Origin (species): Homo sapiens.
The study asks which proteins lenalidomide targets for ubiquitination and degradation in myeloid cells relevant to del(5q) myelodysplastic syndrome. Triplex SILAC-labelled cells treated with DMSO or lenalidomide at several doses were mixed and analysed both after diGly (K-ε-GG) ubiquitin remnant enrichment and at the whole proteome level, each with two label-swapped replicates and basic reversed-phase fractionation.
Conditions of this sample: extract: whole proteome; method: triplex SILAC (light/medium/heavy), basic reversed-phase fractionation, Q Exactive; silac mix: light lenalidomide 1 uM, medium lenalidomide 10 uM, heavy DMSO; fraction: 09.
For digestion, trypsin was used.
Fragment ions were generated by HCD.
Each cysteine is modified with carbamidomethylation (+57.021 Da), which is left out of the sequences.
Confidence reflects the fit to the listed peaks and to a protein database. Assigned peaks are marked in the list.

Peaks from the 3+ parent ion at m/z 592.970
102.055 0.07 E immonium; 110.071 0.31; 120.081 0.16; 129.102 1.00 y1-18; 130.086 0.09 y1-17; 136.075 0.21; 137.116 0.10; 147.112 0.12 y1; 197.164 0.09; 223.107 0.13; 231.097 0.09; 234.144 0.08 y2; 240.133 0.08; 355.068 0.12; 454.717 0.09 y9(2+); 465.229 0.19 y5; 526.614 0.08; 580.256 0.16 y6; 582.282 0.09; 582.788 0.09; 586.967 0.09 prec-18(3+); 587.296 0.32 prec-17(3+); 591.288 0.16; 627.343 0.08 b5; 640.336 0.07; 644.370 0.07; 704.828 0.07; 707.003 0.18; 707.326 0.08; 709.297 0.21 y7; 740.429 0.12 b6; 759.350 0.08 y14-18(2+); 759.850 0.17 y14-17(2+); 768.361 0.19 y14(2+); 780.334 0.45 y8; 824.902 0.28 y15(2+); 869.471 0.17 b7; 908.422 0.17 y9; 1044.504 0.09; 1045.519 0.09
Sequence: KLQEQLEKAEDGSSSK
Match confidence: near certain
Modified residues: none
Elemental formula: C73H125N21O30
Intensity explained: 64%
Bond coverage: 11 of 15
Source protein: Ribosome-binding protein 1 (RRBP1, Q9P2E9)
Protein positions: 1390-1405
Organism: Homo sapiens
Neutral mass: 1775.888 Da